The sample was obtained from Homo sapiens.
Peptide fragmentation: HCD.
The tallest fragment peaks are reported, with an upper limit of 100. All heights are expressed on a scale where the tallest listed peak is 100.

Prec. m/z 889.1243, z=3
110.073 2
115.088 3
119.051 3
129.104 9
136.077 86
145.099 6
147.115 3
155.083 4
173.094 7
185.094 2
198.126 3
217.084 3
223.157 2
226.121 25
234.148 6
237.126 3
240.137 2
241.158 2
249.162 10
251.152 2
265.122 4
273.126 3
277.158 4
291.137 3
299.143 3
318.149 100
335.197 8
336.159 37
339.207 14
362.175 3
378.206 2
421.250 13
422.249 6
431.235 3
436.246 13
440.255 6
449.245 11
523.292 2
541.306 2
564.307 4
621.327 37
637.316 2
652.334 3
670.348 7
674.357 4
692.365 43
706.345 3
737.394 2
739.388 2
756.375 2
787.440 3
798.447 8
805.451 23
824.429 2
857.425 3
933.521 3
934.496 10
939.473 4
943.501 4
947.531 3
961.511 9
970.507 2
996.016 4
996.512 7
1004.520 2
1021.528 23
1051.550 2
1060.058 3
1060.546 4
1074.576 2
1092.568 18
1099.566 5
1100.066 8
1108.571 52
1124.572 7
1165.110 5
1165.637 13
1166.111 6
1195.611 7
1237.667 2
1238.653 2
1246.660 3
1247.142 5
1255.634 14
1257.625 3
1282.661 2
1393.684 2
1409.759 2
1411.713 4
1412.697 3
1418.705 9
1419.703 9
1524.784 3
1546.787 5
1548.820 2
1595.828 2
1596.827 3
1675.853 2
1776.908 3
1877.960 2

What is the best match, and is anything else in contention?
  KPFIKEASM(+15.99)AKYYASEIAGQTTSK	90%

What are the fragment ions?
136.077 [imm Y], 692.365 [y7], 621.327 [y6], 805.451 [y8], 1021.528 [y10], 1092.568 [y11], 1255.634 [y12], 436.246 [y4], 934.496 [y9], 1419.703 [y13 isotope], 129.104 [y1-H2O], 1418.705 [y13], 335.197 [y3], 234.148 [y2], 1166.111 [b21^2+], 1546.787 [y14], 674.357 [y7-H2O], 564.307 [y5], 787.440 [y8-H2O], 147.115 [y1], 1051.550 [b19^2+]